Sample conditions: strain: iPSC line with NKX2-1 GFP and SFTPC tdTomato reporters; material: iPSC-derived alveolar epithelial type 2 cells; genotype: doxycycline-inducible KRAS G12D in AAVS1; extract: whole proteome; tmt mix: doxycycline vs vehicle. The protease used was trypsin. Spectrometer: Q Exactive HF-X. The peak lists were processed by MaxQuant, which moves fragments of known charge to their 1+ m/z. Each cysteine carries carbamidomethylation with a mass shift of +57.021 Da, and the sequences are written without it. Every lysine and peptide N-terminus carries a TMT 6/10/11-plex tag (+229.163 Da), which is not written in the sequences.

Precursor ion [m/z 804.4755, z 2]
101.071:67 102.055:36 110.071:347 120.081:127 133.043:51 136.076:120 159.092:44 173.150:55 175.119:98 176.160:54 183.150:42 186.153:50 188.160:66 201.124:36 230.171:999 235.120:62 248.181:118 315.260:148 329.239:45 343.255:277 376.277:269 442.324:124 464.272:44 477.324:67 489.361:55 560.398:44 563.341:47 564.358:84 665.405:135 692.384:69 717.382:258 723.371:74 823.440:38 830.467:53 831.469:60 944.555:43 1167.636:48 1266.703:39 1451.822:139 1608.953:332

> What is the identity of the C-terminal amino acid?
It is lysine (K).

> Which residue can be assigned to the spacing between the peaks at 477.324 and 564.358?
The gap amounts to 87.034; the matching residue is serine (S) at residue mass 87.032.

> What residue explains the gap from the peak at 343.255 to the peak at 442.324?
The gap comes to 99.069. The residue that fits is valine (V), residue mass 99.068.

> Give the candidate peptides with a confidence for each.
LVCDLITSTK (prob. 0.99)

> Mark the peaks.
376.277 y1
477.324 y2
564.358 y3
665.405 y4
343.255 b1
442.324 b2
717.382 b4
830.467 b5
315.260 a1
133.043 immonium C(cam)
230.171 whole tag

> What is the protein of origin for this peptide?
Inositol 1,4,5-trisphosphate-gated calcium channel ITPR3 (ITPR3, Q14573), residues 1736 to 1745.